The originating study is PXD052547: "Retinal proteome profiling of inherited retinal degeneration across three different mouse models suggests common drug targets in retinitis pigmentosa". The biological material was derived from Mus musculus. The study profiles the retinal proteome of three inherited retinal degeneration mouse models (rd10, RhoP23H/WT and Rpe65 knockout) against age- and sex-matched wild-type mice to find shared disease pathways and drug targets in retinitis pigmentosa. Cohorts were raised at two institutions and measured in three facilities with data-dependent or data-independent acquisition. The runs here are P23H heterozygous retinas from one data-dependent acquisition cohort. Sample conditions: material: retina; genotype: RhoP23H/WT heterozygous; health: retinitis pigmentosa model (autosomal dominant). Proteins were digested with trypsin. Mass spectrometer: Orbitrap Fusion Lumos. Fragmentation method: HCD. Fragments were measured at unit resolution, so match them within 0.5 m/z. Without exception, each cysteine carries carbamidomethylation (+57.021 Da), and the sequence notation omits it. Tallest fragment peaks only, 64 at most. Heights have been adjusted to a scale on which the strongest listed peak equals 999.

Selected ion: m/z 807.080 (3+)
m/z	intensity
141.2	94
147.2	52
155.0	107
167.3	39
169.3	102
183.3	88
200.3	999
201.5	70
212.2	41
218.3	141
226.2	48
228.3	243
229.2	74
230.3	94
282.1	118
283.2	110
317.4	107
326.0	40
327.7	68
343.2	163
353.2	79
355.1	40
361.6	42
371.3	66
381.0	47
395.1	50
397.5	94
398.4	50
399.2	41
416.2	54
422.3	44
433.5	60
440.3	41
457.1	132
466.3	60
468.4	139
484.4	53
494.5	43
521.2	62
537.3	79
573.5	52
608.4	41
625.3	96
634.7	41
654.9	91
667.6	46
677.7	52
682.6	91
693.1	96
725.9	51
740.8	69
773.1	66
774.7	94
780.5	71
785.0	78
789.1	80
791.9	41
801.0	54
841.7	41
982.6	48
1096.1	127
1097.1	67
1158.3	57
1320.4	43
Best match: NIDNPAIADIYTEHAHQVVVAK selected as M+1, 0.35; NIDNPAIADIYTEHAHQ(+0.98)VVVAK, 0.05; something unlisted, 0.60
Precursor neutral mass: 2418.218 Da (M+1 peak)
Ions assigned (first sequence):
141.2	94	unknown
147.2	52	y1
155.0	107	unknown
167.3	39	unknown
169.3	102	unknown
183.3	88	unknown
200.3	999	a2 or y2-H2O
201.5	70	unknown
212.2	41	unknown
218.3	141	y2
226.2	48	unknown
228.3	243	b2
229.2	74	unknown
230.3	94	unknown
282.1	118	unknown
283.2	110	unknown
317.4	107	y3
326.0	40	unknown
327.7	68	unknown
343.2	163	b3
353.2	79	unknown
355.1	40	unknown
361.6	42	unknown
371.3	66	unknown
381.0	47	unknown
395.1	50	unknown
397.5	94	unknown
398.4	50	unknown
399.2	41	unknown
416.2	54	y4
422.3	44	unknown
433.5	60	unknown
440.3	41	b4-NH3
457.1	132	b4
466.3	60	unknown
468.4	139	unknown
484.4	53	unknown
494.5	43	unknown
521.2	62	unknown
537.3	79	unknown
573.5	52	unknown
608.4	41	b6-NH3
625.3	96	b6
634.7	41	unknown
654.9	91	y18^3
667.6	46	unknown
677.7	52	unknown
682.6	91	y12-H2O^2
693.1	96	y19^3
725.9	51	unknown
740.8	69	unknown
773.1	66	unknown
774.7	94	unknown
780.5	71	y7
785.0	78	unknown
789.1	80	unknown
791.9	41	unknown
801.0	54	p-H2O^3
841.7	41	unknown
982.6	48	unknown
1096.1	127	y20^2
1097.1	67	unknown
1158.3	57	unknown
1320.4	43	unknown